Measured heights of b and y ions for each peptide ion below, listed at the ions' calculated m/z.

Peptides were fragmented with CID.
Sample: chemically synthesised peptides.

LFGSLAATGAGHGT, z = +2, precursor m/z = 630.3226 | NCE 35
261.16 15 b2
314.15 5 y3
318.18 5 b3
336.16 3 y8++
371.17 15 y4
405.21 12 b4
442.20 15 y5
499.23 58 y6
500.25 39 y12++
518.30 29 b5
542.28 22 b12++
570.79 33 b13++
573.78 13 y13++
589.33 29 b6
600.27 65 y7
660.37 17 b7
671.31 86 y8
742.35 100 y9
761.42 20 b8
818.44 7 b9
855.43 29 y10
889.48 11 b10
942.46 10 y11
946.50 3 b11
999.49 79 y12
1083.56 2 b12
1146.55 3 y13

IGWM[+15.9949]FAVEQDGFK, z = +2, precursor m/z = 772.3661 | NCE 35
294.18 2 y2
351.20 16 y3
357.19 8 b3
466.23 13 y4
504.23 23 b4
594.29 35 y5
651.30 18 b5
687.31 39 y11++
715.82 9 y12++
722.33 26 b6
723.33 100 y6
821.40 30 b7
822.40 84 y7
893.44 84 y8
950.44 11 b8
1040.50 99 y9
1078.50 6 b9
1187.54 30 y10
1193.53 13 b10
1250.55 3 b11
1373.62 2 y11
1397.62 12 b12
1430.64 6 y12

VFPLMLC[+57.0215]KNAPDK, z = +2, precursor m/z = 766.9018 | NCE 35
247.14 1 b2
359.19 6 y3
430.23 2 y4
457.28 1 b4
538.77 3 y9++
544.27 4 y5
588.32 2 b5
636.34 4 b11++
643.83 100 y11++
672.37 2 y6
701.41 3 b6
717.37 8 y12++
832.40 7 y7
861.44 1 b7
945.48 8 y8
989.53 1 b8
1076.52 6 y9
1103.57 1 b9
1174.61 6 b10
1189.61 2 y10
1286.66 8 y11
1386.69 2 b12

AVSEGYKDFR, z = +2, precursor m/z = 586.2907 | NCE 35
175.12 2 y1
322.19 100 y2
393.20 3 y6++
437.21 5 y3
457.72 3 y7++
501.24 39 y8++
550.77 4 y9++
565.31 7 y4
607.27 2 b6
728.37 5 y5
735.37 3 b7
785.39 17 y6
850.39 81 b8
914.44 4 y7
997.46 1 b9
1001.47 17 y8

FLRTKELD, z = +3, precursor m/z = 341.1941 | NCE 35
134.04 16 y1
209.13 2 b3++
247.13 2 y2
261.16 7 b2
303.16 4 y5++
323.71 6 b5++
381.21 42 y6++
388.23 6 b6++
417.26 2 b3
437.75 100 y7++
444.77 44 b7++
646.40 2 b5